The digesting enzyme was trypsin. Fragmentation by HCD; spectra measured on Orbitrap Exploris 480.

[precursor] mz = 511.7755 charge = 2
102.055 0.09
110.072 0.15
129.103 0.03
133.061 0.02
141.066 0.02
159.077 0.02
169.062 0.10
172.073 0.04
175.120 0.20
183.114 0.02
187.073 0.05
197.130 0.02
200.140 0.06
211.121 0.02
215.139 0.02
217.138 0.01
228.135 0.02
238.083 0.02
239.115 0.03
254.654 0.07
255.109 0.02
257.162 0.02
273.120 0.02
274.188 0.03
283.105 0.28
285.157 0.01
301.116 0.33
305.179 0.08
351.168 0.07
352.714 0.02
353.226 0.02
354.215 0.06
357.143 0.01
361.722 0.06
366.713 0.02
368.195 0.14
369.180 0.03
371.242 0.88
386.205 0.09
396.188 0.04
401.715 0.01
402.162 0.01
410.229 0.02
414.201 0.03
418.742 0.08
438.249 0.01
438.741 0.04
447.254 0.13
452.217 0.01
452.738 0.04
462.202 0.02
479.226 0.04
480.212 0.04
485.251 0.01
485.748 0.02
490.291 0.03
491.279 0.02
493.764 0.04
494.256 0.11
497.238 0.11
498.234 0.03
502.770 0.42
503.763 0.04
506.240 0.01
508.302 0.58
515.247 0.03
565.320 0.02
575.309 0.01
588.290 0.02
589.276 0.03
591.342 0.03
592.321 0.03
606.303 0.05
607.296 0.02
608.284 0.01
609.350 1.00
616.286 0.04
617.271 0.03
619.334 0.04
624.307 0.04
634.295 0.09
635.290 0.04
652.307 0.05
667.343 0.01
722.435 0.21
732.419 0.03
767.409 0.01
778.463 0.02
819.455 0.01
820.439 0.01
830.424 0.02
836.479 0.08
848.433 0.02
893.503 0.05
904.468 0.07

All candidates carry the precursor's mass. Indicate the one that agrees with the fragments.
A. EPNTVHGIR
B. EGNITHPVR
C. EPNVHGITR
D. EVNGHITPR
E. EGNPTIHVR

EGNITHPVR, listed as B. Compare the matched b and y ions: 4 for A, 19 for B, 5 for C, 4 for D and 11 for E.

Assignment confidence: 99%
Annotated peaks: y1+ +R at 175.12 | y2+ +V at 274.19 | y3+ +P at 371.24 | y4+ +H at 508.30 | y4++ at 254.65 | y5+ +T at 609.35 | y5++ at 305.18 | y6+ +I at 722.44 | y6++ at 361.72 | y7+ +N at 836.48 | y7++ at 418.74 | y8+ +G at 893.50 | y8++ at 447.25 | b2+ +EG at 187.07 | b3+ +N at 301.12 | b4+ +I at 414.20 | b5+ +T at 515.25 | b6+ +H at 652.31 | b8+ +PV at 848.43 | y2-NH3+ at 257.16 | y3-NH3+ at 354.22 | y4-H2O+ at 490.29 | y4-NH3+ at 491.28 | y5-H2O+ at 591.34 | y5-NH3+ at 592.32 | y6-H2O++ at 352.71 | y7-NH3+ at 819.46 | y7-NH3++ at 410.23 | y8-H2O++ at 438.25 | y8-NH3++ at 438.74 | b2-H2O+ at 169.06 | b3-H2O+ at 283.11 | b4-H2O+ at 396.19 | b5-H2O+ at 497.24 | b6-H2O+ at 634.30 | b8-H2O+ at 830.42 | a1+ at 102.06 | a2+ at 159.08 | a3+ at 273.12 | a4+ at 386.21 | a8+ at 820.44 | prec-H2O++ at 502.77 | int(GN) at 172.07 | int(PV) at 197.13 | int(NI-CO) at 200.14 | int(TH-CO) at 211.12 | int(IT) at 215.14 | int(NI) at 228.14 | int(TH) at 239.12 | int(GNI) at 285.16 | imm. H at 110.07